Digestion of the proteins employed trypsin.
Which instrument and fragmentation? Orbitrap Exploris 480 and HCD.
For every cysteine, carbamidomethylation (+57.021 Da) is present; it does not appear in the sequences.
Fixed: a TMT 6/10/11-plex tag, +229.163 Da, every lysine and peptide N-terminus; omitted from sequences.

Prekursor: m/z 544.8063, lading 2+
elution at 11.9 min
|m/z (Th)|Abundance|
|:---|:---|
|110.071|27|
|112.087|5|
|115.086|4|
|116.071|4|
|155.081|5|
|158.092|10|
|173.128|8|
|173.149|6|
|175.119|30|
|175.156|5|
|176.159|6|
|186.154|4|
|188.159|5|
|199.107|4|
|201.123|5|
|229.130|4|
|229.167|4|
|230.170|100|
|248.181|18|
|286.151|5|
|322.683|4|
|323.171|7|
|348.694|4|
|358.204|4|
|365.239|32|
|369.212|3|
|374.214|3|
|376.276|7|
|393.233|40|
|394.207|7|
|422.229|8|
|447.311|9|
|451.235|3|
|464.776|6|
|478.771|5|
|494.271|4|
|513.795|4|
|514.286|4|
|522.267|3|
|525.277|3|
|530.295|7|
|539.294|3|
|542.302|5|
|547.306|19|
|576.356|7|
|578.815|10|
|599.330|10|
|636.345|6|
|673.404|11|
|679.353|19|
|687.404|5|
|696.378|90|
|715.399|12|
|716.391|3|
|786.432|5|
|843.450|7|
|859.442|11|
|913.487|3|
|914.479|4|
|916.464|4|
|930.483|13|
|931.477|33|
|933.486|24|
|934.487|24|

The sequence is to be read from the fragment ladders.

The precursor's neutral mass is 1087.598 Da, given m/z 544.8063 and charge 2+.

Reading the y ions from the C-terminus, with water plus a proton (19.018) as the start:
y1 175.119: +156.101 = R
y? 374.214: +199.095 = a gap that could be A + Q
y? 542.302: +168.088 = a gap that could be A + P
y? 599.330: +57.028 = G
y? 696.378: +97.048 = P
Subtracting the last y ion from MH+: 392.23 = Y with the terminal +229.16

b series, read from the N-terminus, beginning at a proton (1.007):
b1 393.233: +392.226 = Y with the terminal +229.16
b3 547.306: +154.073 = a gap that could be G + P
b5 715.399: +168.093 = a gap that could be A + P
b6 786.432: +71.033 = A
b7 843.450: +57.018 = G
b8 914.479: +71.029 = A
From the last b ion up to MH+ less water: 156.12 = R

Sequence with mass gaps: YPG{168.093}AGAR.

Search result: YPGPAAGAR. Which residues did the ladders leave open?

168.093 = PA (calculated 168.090)
Peptide mass: 1087.598 Da (calculated).

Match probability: 99%
Fragment assignments: {"175.12": "y1+", "374.21": "y4+", "542.30": "y6+", "599.33": "y7+", "696.38": "y8+", "348.69": "y8++", "393.23": "b1+", "547.31": "b3+", "715.40": "b5+", "786.43": "b6+", "843.45": "b7+", "914.48": "b8+", "158.09": "y1-NH3+", "229.13": "y2-NH3+", "286.15": "y3-NH3+", "525.28": "y6-NH3+", "679.35": "y8-NH3+", "365.24": "a1+", "687.40": "a5+", "323.17": "internal-PGPA", "394.21": "internal-PGPAA", "112.09": "immonium R-NH3", "230.17": "cleaved tag"}